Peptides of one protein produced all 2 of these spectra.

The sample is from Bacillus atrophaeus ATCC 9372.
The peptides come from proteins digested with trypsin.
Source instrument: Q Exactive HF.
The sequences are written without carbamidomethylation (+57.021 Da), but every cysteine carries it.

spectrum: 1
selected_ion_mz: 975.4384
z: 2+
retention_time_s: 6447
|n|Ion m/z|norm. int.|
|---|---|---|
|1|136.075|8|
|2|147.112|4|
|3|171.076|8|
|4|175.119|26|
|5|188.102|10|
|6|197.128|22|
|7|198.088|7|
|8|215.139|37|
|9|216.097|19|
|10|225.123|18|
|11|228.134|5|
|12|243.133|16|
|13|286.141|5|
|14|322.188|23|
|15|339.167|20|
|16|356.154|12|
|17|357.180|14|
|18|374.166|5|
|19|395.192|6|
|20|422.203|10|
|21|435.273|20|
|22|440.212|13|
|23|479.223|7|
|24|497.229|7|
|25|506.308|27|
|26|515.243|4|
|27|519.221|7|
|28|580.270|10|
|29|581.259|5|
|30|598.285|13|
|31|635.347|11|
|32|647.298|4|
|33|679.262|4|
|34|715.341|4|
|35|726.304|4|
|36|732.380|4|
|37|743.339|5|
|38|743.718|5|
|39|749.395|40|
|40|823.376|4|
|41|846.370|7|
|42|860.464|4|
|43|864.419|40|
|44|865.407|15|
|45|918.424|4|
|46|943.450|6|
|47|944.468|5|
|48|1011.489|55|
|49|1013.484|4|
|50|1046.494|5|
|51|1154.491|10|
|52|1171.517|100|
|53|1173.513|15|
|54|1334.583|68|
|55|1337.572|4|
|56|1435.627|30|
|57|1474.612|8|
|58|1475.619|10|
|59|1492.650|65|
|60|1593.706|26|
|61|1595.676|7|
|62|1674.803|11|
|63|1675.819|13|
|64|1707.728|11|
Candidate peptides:
1. EINTGTYCFDNEALFR (confidence 99%)
Fragment matches:
imm(Y)	136.075
y1+	175.119
internal-NT-CO	188.102
internal-NT-H2O	198.088
a2+	215.139
internal-NT	216.097
b2-H2O+	225.123
internal-IN	228.134
b2+	243.133
y2+	322.188
b3-H2O+	339.167
b3+	357.180
internal-NTGT	374.166
y3+	435.273
b4-H2O+	440.212
b5-H2O+	497.229
y4+	506.308
b5+	515.243
b6-H2O+	598.285
y5+	635.347
y6+	749.395
y7+	864.419
y8+	1011.489
y9-NH3+	1154.491
y9+	1171.517
y10+	1334.583
y11+	1435.627
y12-NH3+	1475.619
y12+	1492.650
y13+	1593.706
y14+	1707.728

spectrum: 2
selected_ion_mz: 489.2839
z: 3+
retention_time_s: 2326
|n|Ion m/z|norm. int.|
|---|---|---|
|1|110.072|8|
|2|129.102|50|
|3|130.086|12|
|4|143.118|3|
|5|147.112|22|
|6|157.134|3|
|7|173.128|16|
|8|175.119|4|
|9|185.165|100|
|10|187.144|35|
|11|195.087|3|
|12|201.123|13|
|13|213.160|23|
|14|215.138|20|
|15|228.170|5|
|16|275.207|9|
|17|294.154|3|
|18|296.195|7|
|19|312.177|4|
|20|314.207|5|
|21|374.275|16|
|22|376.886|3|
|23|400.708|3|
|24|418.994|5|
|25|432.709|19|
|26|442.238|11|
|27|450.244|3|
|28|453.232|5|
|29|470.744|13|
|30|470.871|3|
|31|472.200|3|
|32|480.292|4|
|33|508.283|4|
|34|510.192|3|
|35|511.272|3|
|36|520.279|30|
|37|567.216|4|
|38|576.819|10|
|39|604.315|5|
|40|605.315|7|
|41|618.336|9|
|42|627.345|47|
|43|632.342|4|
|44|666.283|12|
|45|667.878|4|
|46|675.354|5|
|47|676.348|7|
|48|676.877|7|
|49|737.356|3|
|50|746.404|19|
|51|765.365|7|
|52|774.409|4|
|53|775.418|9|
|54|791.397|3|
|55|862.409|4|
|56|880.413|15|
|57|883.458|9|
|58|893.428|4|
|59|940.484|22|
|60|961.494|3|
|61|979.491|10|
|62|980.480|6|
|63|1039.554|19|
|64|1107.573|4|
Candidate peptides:
1. LVTIVGHGAEDVKK (confidence 99%)
Fragment matches:
imm(H)	110.072
y1-H2O+	129.102
y1-NH3+	130.086
y1+	147.112
internal-VT-CO	173.128
a2+	185.165
internal-TI-CO	187.144
internal-GH	195.087
internal-VT	201.123
b2+	213.160
internal-TI	215.138
internal-VK	228.170
y2+	275.207
internal-VGH	294.154
b3-H2O+	296.195
b3+	314.207
y3+	374.275
y8++	442.238
y9++	470.744
y10-H2O++	511.272
y10++	520.279
y11++	576.819
y12++	627.345
y13-H2O++	667.878
y13++	676.877
y7+	746.404
y8+	883.458
y9+	940.484
y10+	1039.554

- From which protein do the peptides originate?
  Bifunctional protein GlmU (glmU, A0ABM5M3B8).

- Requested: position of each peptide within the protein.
  LVTIVGHGAEDVKK (49-62), EINTGTYCFDNEALFR (168-183).

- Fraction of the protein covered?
  Coverage: 30 of 458 residues, 7%.